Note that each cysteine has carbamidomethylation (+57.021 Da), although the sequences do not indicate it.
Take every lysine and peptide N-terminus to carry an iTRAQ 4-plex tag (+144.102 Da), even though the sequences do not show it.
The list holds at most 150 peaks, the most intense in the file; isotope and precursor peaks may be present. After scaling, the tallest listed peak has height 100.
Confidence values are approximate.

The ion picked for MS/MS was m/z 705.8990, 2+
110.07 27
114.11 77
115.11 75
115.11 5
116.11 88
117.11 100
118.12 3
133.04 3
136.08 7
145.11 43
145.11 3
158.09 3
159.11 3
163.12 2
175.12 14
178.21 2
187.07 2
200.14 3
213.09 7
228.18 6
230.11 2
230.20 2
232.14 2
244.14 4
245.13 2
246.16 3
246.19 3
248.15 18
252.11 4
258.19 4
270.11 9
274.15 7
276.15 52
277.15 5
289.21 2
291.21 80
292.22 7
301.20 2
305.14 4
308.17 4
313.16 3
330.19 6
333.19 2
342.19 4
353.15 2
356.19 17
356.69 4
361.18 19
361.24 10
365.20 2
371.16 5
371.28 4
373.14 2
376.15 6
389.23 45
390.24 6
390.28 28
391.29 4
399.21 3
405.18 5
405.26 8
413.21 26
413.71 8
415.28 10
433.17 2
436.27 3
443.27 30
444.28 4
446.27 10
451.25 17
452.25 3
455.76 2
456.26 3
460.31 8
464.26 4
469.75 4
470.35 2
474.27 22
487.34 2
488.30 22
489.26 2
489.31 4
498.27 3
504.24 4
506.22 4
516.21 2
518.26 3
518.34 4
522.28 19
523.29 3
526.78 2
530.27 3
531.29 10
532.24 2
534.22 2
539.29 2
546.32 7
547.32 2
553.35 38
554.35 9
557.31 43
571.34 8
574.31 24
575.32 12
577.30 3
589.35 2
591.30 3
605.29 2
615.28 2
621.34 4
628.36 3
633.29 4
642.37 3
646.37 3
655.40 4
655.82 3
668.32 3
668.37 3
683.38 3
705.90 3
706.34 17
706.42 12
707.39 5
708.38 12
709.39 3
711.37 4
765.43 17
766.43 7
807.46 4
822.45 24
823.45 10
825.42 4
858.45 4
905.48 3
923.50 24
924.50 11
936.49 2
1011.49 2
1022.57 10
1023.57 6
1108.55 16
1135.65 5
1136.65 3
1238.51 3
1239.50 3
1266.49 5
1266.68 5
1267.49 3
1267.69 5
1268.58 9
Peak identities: 291.21: y1 +K, 390.28: y2 +V, 553.35: y3 +Y, 668.37: y4 +D, 765.43: y5 +P, 822.45: y6 +G, 923.50: y7 +T, 1022.57: y8 +V, 1135.65: y9 +I, 276.15: b1 +M, 389.23: b2 +I, 488.30: b3 +V, 589.35: b4 +T, 646.37: b5 +G, 858.45: b7 +PD, 905.48: y7-18, 571.34: b4-18, 628.36: b5-18, 248.15: a1, 361.24: a2, 460.31: a3, 705.90: prec^2+, 213.09: internal-PD, 270.11: internal-GPD, 371.16: internal-TGPD, 376.15: internal-PDY, 433.17: internal-GPDY, 136.08: imm(Y), 145.11: intact tag, 114.11: reporter ion, 115.11: reporter ion, 115.11: reporter ion, 116.11: reporter ion, 117.11: reporter ion, 118.12: reporter ion 13C, 292.22: y1 13C, 390.24: b2 13C, 391.29: y2 13C, 489.31: b3 13C, 554.35: y3 13C, 766.43: y5 13C, 823.45: y6 13C, 924.50: y7 13C, 1023.57: y8 13C, 1136.65: y9 13C
ID: MIVTGPDYVK
Certainty: 99%
Not ruled out: none close
Monoisotopic mass: 1409.7832 Da; Protein: Sperm microtubule inner protein 2 (Spmip2, A0A0G2JEB7); Neutral mass: 1409.783 Da

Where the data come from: The sample was sourced from Mus musculus. The sample: material: sperm; itraq mix: Cmtm4 knockout and wild type. Digested with trypsin. The instrument was Q Exactive.